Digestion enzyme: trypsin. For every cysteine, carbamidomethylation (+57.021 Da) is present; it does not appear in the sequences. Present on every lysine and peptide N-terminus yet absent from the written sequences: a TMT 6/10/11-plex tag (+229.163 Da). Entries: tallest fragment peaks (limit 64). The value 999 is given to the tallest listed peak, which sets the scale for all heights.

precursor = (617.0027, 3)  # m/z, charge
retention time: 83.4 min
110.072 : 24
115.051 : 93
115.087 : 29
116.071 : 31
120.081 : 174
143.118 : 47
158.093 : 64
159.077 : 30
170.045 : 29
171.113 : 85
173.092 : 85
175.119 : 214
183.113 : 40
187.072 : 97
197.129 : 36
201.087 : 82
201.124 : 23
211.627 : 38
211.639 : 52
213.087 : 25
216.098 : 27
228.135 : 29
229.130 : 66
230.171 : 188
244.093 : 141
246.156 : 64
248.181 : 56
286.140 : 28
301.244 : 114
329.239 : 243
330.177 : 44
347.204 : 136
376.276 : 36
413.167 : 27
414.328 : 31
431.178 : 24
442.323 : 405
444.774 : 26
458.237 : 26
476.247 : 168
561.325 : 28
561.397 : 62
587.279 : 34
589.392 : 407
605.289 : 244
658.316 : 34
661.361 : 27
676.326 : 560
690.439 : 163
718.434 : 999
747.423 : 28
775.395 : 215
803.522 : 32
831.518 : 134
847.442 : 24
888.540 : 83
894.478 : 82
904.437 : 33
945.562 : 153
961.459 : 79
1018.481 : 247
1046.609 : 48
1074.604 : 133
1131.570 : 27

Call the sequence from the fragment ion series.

For precursor m/z 617.0027 and charge 3+: neutral mass 1847.986 Da.

Series: y; read from: C-terminus; start: water plus a proton (19.018):
y1 175.119: +156.101 = R
y2 246.156: +71.037 = A
y3 347.204: +101.048 = T
y4 476.247: +129.043 = E
y5 605.289: +129.042 = E
y6 676.326: +71.037 = A
y7 775.395: +99.069 = V
y8 904.437: +129.042 = E
y9 961.459: +57.022 = G
y10 1018.481: +57.022 = G
y11 1131.570: +113.089 = L/I
MH+ exceeds the last y ion by 717.42, corresponding to residues not identified by this step

b ladder (N-terminus first), start = proton (1.007):
b1 329.239: +328.232 = V with the terminal +229.16
b2 442.323: +113.084 = L/I
b3 589.392: +147.069 = F
b4 718.434: +129.042 = E
b5 831.518: +113.084 = L/I
b6 888.540: +57.022 = G
b7 945.562: +57.022 = G
b8 1074.604: +129.042 = E

For the matched peptide, VLFEIGGEVAEETAR, the calculated mass is 1847.983 Da. The steps do not tell L from I, so the letters chosen there are not shown by the ladders.

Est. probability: 99%
Ion assignments:
175.119 y1
246.156 y2
347.204 y3
476.247 y4
605.289 y5
676.326 y6
775.395 y7
904.437 y8
961.459 y9
1018.481 y10
1131.570 y11
329.239 b1
442.323 b2
589.392 b3
718.434 b4
831.518 b5
888.540 b6
945.562 b7
1074.604 b8
158.093 y1-NH3
229.130 y2-NH3
330.177 y3-NH3
458.237 y4-H2O
587.279 y5-H2O
658.316 y6-H2O
301.244 a1
414.328 a2
561.397 a3
690.439 a4
803.522 a5
1046.609 a8
115.051 int. GG
143.118 int. IG-CO
159.077 int. GE-CO
171.113 int. IG
173.092 int. TA
187.072 int. GE
201.087 int. AE
228.135 int. IGG
244.093 int. GGE
286.140 int. GEV
431.178 int. AEET
120.081 F immonium
230.171 cleaved tag